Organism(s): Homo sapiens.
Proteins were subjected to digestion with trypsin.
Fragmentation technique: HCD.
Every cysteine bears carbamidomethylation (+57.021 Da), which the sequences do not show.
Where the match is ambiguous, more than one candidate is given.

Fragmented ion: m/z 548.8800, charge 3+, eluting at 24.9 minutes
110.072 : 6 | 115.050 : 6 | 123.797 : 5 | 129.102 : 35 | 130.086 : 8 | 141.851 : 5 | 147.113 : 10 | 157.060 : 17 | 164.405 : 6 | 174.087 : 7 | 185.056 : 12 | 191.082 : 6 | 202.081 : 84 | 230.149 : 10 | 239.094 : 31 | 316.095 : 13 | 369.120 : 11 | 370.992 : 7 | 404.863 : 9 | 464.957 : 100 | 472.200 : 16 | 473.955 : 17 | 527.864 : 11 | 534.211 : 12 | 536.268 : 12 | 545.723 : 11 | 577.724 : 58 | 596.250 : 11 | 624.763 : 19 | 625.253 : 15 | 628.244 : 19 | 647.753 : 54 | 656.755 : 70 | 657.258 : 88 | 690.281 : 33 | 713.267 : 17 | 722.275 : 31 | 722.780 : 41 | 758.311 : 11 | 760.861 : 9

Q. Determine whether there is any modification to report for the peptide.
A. Yes. To be listed: oxidation on M14.

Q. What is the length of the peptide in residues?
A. 15 amino acid residues.

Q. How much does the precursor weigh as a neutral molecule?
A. 1643.618 Da, which is the difference m/z − 1.00728 multiplied by 3.

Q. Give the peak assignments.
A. 147.113 is y_1, 758.311 is y_6, 534.211 is y_9++, 577.724 is y_10++, 628.244 is y_11++, 656.755 is y_12++, 722.275 is y_13++, 202.081 is b_2, 129.102 is y_1-H2O, 130.086 is y_1-NH3, 230.149 is y_2-CH4SO, 625.253 is y_5-H2O, 545.723 is y_10-CH4SO++, 596.250 is y_11-CH4SO++, 624.763 is y_12-CH4SO++, 647.753 is y_12-H2O++, 690.281 is y_13-CH4SO++, 713.267 is y_13-H2O++, 185.056 is b_2-NH3, 316.095 is b_3-NH3, 174.087 is a_2, 110.072 is imm H, 657.258 is y_12++ M+1, 722.780 is y_13++ M+1

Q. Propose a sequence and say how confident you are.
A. SNMGTSGDHDDSFM(+15.99)K (confidence 0.99)